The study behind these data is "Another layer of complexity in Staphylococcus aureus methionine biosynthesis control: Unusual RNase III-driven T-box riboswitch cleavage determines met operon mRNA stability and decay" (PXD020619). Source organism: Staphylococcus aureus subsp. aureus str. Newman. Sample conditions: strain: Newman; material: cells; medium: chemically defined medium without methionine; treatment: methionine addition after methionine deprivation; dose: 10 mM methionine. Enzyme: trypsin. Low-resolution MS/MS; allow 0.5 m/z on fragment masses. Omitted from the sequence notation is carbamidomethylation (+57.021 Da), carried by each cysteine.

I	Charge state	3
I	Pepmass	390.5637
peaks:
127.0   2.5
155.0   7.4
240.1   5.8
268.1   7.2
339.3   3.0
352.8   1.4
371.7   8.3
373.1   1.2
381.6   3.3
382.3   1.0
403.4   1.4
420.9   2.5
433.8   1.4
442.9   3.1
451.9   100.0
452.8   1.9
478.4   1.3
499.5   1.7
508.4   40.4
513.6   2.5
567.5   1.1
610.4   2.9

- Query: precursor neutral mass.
  1168.669 Da, calculated as (m/z − 1.00728) × 3.

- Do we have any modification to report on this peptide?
  Yes. The peptide carries the following: a heavy SILAC label on K11.

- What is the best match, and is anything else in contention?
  {"GPIPTHDLALK[Label:13C(6)15N(2)]": "confident"}

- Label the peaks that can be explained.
  a2 (127.0), a3 (240.1), y10^3 (371.7), y8^2 or b9^2 (451.9), y9^2 or b10^2 (508.4)

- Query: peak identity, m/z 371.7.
  At m/z 371.7 the ion is y10^3, which denotes the last 10 residues (PIPTHDLALK), charge 3+.

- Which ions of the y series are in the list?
  y10.